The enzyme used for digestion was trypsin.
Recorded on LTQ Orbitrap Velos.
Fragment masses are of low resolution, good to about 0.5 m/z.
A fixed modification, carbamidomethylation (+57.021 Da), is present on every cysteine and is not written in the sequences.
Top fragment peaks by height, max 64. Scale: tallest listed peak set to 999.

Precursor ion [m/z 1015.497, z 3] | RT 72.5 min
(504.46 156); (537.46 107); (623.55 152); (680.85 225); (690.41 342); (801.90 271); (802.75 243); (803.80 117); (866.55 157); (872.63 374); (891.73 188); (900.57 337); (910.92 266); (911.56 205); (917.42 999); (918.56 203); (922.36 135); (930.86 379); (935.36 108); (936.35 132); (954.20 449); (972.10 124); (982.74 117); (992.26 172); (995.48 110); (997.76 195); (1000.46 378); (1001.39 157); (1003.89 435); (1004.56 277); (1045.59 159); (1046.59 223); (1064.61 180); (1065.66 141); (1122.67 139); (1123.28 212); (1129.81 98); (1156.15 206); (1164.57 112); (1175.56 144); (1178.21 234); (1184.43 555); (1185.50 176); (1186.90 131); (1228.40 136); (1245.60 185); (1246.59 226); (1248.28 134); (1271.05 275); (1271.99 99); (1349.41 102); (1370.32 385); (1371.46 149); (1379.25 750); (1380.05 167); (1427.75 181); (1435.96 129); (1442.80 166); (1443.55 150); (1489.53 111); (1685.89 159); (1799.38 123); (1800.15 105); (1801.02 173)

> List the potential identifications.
{"ANEDELKRLDEELEDAEKNLGESEIR": 0.99}

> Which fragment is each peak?
y8 (917.42); b24^2+ (1379.25); b10 (1184.43); y24^3+ (954.20); b24-H2O^2+ (1370.32); y16^2+ (930.86); b17^2+ (1000.46); y22^3+ (872.63); y6 (690.41); b15^2+ (900.57); b22^2+ (1271.05); y14^2+ (801.90); y23^3+ (910.92); b20^2+ or y20-H2O^2+ (1178.21); y12^2+ (680.85); y19^2+ (1123.28); y8 iso1 (918.56); y11 (1245.60); b18^2+ (1064.61); b10 iso1 (1185.50); b12 (1442.80); y9 (1045.59); y15^2+ (866.55); y4 (504.46); y11^2+ (623.55); b16^2+ (936.35); y20^2+ (1186.90); b25^2+ (1435.96); y13 (1489.53)

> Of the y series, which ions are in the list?
y4, y6, y8, y9, y11, y12, y13, y14, y15, y16, y19, y20, y22, y23 and y24.

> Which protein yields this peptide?
26S proteasome non-ATPase regulatory subunit 6 (PSMD6, Q15008), residues 76 to 101.